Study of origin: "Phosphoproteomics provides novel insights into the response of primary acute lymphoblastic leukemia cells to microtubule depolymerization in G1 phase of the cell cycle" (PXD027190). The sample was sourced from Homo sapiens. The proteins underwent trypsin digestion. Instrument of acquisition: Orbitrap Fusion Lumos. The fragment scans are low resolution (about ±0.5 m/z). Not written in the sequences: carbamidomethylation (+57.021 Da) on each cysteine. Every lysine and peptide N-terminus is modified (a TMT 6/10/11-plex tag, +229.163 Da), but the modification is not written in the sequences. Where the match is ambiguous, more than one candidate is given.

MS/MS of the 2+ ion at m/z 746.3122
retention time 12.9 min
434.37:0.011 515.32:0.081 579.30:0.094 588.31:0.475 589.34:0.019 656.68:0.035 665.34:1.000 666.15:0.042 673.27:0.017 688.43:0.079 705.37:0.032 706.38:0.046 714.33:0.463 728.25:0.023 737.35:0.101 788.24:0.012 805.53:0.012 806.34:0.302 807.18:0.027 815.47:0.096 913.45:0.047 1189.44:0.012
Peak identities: b(3) = 579.30; y(5) = 588.31; y(5) isotope = 589.34; y(7)-98 = 714.33; b(6)-98 = 806.34; b(6)-98 isotope = 807.18; y(8)-98 = 815.47; y(8) = 913.45; b(9) = 1189.44
Proposed peptides:
#1 M[Oxidation]SDTGS[Phospho]PGMQR [98%]
PTMs: oxidation on M1 and phosphorylation on S6; Protein's organism: Homo sapiens; Residues whose order the peaks leave open: M1-D3, T4-S6, P7-M9, Q10-R11